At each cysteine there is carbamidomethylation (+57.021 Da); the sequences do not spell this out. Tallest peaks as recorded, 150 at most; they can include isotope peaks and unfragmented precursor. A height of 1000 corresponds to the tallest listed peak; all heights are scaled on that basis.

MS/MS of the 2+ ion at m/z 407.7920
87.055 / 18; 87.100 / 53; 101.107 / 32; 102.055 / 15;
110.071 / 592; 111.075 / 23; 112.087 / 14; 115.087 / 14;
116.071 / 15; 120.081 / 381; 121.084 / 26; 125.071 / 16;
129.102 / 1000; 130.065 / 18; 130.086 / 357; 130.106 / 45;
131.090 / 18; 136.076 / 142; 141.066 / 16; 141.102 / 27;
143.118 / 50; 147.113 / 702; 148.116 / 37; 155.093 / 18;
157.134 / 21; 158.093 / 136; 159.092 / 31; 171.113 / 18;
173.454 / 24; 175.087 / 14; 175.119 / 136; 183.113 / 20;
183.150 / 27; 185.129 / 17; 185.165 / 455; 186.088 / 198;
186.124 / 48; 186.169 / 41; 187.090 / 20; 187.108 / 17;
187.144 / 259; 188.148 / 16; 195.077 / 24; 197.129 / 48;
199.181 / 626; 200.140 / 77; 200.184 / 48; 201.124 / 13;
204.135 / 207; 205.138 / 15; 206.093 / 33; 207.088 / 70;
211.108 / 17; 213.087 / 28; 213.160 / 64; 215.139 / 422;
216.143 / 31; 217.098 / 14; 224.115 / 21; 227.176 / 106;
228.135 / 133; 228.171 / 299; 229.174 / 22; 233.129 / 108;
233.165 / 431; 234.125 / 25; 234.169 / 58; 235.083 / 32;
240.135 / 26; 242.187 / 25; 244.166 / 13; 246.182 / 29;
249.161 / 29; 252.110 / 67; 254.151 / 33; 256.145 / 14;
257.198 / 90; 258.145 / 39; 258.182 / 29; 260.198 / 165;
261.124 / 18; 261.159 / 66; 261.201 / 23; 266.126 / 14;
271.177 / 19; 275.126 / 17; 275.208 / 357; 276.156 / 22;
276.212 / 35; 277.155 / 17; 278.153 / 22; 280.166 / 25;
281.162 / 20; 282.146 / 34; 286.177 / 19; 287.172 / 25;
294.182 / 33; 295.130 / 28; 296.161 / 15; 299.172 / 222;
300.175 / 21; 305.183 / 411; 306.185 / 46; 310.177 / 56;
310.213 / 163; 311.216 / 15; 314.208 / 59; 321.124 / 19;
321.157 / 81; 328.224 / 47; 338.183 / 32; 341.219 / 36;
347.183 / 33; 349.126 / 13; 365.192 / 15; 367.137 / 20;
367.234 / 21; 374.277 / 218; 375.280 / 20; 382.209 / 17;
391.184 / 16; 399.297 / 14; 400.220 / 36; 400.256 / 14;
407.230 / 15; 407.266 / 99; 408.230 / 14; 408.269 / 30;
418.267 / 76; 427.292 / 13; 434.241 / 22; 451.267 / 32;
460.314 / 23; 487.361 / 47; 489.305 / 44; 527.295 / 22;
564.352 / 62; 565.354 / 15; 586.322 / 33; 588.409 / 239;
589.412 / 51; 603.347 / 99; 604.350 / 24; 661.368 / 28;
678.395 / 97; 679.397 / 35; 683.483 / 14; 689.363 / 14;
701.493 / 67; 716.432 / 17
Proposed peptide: IITIVKK 0.50; alternatively ILTLVKK 0.50
I/L variants: identical fragment masses.
Fragment annotation, assuming the first: 101.107 -> imm. K | 129.102 -> y1-H2O | 130.086 -> y1-NH3 | 130.106 -> y1-H2O M+1 | 131.090 -> y1-NH3 M+1 | 147.113 -> y1 | 148.116 -> y1 M+1 | 199.181 -> a2 | 200.184 -> a2 M+1 | 227.176 -> b2 | 257.198 -> y2-H2O | 258.182 -> y2-NH3 | 275.208 -> y2 | 276.212 -> y2 M+1 | 310.213 -> b3-H2O | 311.216 -> b3-H2O M+1 | 314.208 -> int(TIV) | 328.224 -> b3 | 374.277 -> y3 | 375.280 -> y3 M+1 | 427.292 -> int(ITIV) | 487.361 -> y4 | 588.409 -> y5 | 589.412 -> y5 M+1 | 683.483 -> y6-H2O | 701.493 -> y6
Probable co-eluting peptide: VINAITGK, charge 2, m/z 408.25; its peaks: 204.135 -> y2 | 213.160 -> b2 | 305.183 -> y3 | 418.267 -> y4 | 489.305 -> y5 | 603.347 -> y6 | 716.432 -> y7

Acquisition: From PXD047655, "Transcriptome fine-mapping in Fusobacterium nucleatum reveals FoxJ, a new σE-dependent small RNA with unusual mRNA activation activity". Taxon: Fusobacterium nucleatum subsp. nucleatum ATCC 23726. Proteolysis was carried out with trypsin. The measurements used Orbitrap Fusion as the mass spectrometer and HCD for fragmentation.